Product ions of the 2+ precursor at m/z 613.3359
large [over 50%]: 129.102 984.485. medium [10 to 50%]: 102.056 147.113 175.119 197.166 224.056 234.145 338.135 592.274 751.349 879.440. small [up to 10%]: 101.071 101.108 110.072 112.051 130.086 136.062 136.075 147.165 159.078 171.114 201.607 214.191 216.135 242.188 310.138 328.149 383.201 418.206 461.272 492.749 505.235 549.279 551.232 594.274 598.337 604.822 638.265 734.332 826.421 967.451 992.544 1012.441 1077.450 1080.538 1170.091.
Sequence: KISANNHNISK - 99%
Calculated mass: 1224.6575 Da
Precursor mass error: -0.2 ppm
Intensity explained: 63%
From protein: Very-long-chain enoyl-CoA reductase (TSC13, Q99190)
Observed mass: 1224.657 Da
Order not fixed by the main ion series: S3-A4
Fragment matches: y1 at 147.113; y2 at 234.145; y4 at 461.272; y5 at 598.337; y7 at 826.421; y9 at 984.485; y9^2 at 492.749; y10^2 at 549.279; b2 at 242.188; b7^2 at 383.201; b8 at 879.440; b9 at 992.544; y1-H2O at 129.102; y1-NH3 at 130.086; y2-H2O at 216.135; y9-NH3 at 967.451; y10-NH3 at 1080.538; a1 at 101.108; a2 at 214.191; precursor-NH3^2 at 604.822; internal SA at 159.078; imm. H at 110.072

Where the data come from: Species listed for the study: Chlamydomonas reinhardtii and Saccharomyces cerevisiae. Conditions of this sample: material: cell lysate; medium: full medium with 2% glucose; extract: GFP-Trap co-immunoprecipitation, on-bead tryptic digest. Protein cleavage by trypsin. The mass spectrometer used for acquisition was Q Exactive HF. Charge deconvolution was applied to those fragments whose charge was readable.